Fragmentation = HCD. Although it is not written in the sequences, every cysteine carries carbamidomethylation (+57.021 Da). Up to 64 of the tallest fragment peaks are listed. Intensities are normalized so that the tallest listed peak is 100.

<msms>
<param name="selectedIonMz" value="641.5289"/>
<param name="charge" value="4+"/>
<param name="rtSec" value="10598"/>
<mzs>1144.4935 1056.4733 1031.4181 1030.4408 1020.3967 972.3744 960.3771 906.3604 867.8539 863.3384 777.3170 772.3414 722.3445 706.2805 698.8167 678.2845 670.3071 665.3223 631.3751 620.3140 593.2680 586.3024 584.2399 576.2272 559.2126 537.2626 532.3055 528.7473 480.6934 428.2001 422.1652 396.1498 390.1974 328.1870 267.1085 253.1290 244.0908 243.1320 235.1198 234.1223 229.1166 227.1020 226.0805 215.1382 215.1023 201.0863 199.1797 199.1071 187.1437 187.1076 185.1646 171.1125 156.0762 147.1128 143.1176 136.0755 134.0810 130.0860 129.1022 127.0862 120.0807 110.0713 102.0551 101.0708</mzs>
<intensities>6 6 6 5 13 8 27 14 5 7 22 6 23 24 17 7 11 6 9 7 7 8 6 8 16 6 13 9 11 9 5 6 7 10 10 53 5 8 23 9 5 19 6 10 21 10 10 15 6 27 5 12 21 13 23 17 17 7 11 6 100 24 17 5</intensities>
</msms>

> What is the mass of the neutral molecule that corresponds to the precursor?
2562.086 Da, calculated as (m/z − 1.00728) × 4.

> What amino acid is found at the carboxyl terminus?
The residue is histidine (H).

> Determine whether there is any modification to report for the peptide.
No modification to report.

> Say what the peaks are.
102.0551 (imm(E)) | 110.0713 (imm(H)) | 120.0807 (imm(F)) | 136.0755 (imm(Y)) | 156.0762 (y1) | 187.1076 (SV internal) | 199.1071 (PE-CO internal) | 201.0863 (AE internal) | 226.0805 (EN-H2O internal) | 227.1020 (PE internal) | 235.1198 (y2-H2O) | 244.0908 (EN internal) | 253.1290 (y2) | 267.1085 (b2) | 396.1498 (b3) | 428.2001 (y11 3+) | 528.7473 (y9 2+) | 559.2126 (b4) | 584.2399 (b9 2+) | 586.3024 (y5) | 593.2680 (y10 2+) | 670.3071 (y12 2+) | 678.2845 (a5) | 698.8167 (y13 2+) | 706.2805 (b5) | 777.3170 (b6) | 906.3604 (b7) | 1020.3967 (b8)

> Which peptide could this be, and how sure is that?
#1 HEEYFAENFGGPEGEFHFSVPH 99%